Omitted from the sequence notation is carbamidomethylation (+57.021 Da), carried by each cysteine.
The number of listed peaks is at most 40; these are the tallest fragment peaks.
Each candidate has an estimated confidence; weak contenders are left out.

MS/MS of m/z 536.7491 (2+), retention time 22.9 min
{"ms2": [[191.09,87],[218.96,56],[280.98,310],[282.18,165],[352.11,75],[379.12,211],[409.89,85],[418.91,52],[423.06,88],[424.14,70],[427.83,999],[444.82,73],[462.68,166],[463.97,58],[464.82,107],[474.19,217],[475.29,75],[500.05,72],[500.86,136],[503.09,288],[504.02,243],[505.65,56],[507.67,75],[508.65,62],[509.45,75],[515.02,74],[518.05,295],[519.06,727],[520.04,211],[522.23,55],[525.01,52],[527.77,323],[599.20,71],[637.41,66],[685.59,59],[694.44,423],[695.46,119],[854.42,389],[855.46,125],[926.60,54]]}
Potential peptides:
- FACGYAQGAK [0.99]
PTMs: only the fixed ones
Formula: C47H69N13O14S
Intensity explained: 45%
Cleavages seen: 5 of 9
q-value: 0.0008
Precursor neutral mass: 1071.484 Da
Order not shown by the fragments: F1-A2, A6-A9
Fragment assignments: {"474.19": "y_5", "637.41": "y_6", "694.44": "y_7", "854.42": "y_8", "427.83": "y_8²⁺", "218.96": "b_2", "379.12": "b_3", "599.20": "b_5", "926.60": "b_9", "191.09": "a_2", "527.77": "precursor-H2O²⁺", "475.29": "y_5+i", "695.46": "y_7+i"}

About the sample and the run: The digestion used trypsin. Instrument = LTQ Orbitrap Elite. MS2 resolution: low (0.5 m/z tolerance).